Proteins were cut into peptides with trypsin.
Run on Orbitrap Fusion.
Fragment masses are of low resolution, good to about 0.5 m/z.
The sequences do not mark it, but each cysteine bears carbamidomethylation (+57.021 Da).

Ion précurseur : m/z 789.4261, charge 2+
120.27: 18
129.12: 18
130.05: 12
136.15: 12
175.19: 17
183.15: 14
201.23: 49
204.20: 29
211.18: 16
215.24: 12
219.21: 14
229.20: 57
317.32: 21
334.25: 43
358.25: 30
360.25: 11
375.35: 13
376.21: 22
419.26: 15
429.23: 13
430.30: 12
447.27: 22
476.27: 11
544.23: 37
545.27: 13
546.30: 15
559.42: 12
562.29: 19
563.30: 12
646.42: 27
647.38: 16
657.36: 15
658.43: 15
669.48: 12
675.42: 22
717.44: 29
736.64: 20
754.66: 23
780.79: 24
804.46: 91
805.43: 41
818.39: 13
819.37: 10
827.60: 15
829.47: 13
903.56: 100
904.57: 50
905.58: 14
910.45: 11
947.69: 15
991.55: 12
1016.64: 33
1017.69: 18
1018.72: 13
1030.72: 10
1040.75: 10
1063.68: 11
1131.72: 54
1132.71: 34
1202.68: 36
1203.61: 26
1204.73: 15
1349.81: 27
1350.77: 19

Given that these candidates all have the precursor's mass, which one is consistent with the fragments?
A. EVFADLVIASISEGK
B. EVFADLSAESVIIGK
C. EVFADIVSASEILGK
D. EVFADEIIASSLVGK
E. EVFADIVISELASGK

C (EVFADIVSASEILGK). The counts of b and y ions that match are 12 for A, 13 for B, 17 for C, 11 for D and 12 for E.

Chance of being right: 99%
Ion assignments:
204.20: y2
317.32: y3
430.30: y4
559.42: y5
646.42: y6
717.44: y7
804.46: y8
903.56: y9
1016.64: y10
1131.72: y11
1202.68: y12
1349.81: y13
229.20: b2
376.21: b3
447.27: b4
562.29: b5
675.42: b6
129.12: y1-H2O
211.18: b2-H2O
358.25: b3-H2O
429.23: b4-H2O
544.23: b5-H2O
657.36: b6-H2O
201.23: a2
419.26: a4
991.55: a10
120.27: imm(F)
545.27: b5-H2O M+1
805.43: y8 M+1
904.57: y9 M+1
1017.69: y10 M+1
1132.71: y11 M+1
1203.61: y12 M+1
1350.77: y13 M+1